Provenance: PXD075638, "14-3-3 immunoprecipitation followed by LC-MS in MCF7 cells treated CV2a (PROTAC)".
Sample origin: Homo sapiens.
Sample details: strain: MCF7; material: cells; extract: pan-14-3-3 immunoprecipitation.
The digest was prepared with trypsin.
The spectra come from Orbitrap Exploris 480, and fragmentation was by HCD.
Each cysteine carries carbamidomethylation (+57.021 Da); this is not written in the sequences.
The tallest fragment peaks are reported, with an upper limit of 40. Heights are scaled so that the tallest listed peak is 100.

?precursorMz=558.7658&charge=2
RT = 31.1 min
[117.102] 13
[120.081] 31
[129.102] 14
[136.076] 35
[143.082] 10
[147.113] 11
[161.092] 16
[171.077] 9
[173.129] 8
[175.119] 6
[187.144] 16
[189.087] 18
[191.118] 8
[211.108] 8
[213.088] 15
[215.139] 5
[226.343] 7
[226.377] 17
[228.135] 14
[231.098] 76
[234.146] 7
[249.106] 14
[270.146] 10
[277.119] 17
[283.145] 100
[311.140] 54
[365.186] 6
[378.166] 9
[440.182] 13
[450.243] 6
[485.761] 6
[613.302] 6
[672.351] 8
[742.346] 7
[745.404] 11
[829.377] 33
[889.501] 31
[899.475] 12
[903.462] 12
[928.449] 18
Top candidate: STVSETFMSK (confidence 0.99)
Modifications: none; Molecular formula: C47H77N11O18S; Mass error: +0.2 ppm; Explained intensity: 27%; Stretches of unproven order: S1-T2, T6-F7
Ion assignments: imm(F) (120.081), y1-H2O (129.102), y1 (147.113), a2 (161.092), b2-H2O (171.077), b2 (189.087), y2 (234.146), b3-H2O (270.146), y3 (365.186), int(ETF) (378.166), y5 (613.302), y6 (742.346), y7 (829.377), y8 (928.449)